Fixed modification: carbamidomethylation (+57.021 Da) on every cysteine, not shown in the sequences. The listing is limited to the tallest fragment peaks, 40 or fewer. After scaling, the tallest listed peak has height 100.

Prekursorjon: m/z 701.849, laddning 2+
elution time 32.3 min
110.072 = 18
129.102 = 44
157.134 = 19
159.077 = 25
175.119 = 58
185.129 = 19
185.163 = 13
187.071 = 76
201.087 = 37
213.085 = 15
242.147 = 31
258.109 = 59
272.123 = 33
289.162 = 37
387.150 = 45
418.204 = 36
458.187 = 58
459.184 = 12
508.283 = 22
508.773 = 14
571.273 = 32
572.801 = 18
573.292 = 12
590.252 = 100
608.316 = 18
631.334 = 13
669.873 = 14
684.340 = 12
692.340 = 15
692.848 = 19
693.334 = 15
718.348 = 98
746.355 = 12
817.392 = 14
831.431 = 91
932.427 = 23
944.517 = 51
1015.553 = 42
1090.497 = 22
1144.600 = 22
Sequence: LAGAGTDADIDEVR 0.90
Mods: none
Chemical formula: C57H95N17O24
Bond coverage: 8 of 13
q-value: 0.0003
From protein: Transcription-repair-coupling factor (mfd, Q0RCG4)
Observed mass: 1401.683 Da
Order not fixed by the main ion series: L1-A2, G5-T6, I10-V13
Peaks accounted for:
  175.119 y1+
  242.147 b3+
  932.427 y8+
  1090.497 y10+
  157.134 a2+
  185.129 b2+
  692.848 parent-H2O++
  693.334 parent-NH3++
  817.392 y7+
  631.334 y5+
  746.355 y6+
Likely co-fragmented peptide: DAAEALLKGDENR, 2+, precursor 701.35. Ions: b2+ 187.071, b3+ 258.109, y2+ 289.162, b4+ 387.150, y3+ 418.204, b5+ 458.187, y5+ 590.252, y7+ 831.431

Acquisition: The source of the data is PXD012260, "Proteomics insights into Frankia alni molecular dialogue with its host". The material is from Frankia alni ACN14a. Experimental condition: strain: ACN14a. The digest was prepared with trypsin. Analysis was carried out on Q Exactive.